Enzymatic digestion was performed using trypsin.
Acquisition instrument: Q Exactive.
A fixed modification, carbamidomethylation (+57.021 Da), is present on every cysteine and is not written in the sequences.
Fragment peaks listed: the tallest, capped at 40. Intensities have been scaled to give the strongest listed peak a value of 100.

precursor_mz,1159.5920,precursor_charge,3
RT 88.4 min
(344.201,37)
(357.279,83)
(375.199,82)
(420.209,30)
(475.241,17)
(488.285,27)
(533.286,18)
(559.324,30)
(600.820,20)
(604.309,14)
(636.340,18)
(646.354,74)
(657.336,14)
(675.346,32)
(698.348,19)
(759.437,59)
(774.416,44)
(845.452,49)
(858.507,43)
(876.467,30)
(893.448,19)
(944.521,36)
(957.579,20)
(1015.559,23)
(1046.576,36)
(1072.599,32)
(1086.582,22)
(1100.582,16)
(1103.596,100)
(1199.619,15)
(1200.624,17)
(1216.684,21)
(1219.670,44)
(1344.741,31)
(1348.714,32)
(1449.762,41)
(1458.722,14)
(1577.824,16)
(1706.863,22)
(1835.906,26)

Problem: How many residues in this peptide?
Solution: Residue count: 37.

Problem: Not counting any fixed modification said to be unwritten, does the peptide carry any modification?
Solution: Nope.

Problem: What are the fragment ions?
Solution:
m/z 375.199: y4
m/z 488.285: y5
m/z 559.324: y6
m/z 646.354: y7
m/z 759.437: y8
m/z 858.507: y9
m/z 957.579: y10
m/z 1072.599: y11
m/z 1219.670: y12
m/z 1348.714: y13
m/z 1449.762: y14
m/z 1577.824: y15
m/z 1706.863: y16
m/z 1835.906: y17
m/z 604.309: b7
m/z 675.346: b8
m/z 774.416: b9
m/z 845.452: b10
m/z 944.521: b11
m/z 1015.559: b12
m/z 657.336: b8-H2O

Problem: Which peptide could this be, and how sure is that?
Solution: FGVSAAAAVAVAAGGAAEAVEEQTEFDVVLSAIGGNK 99%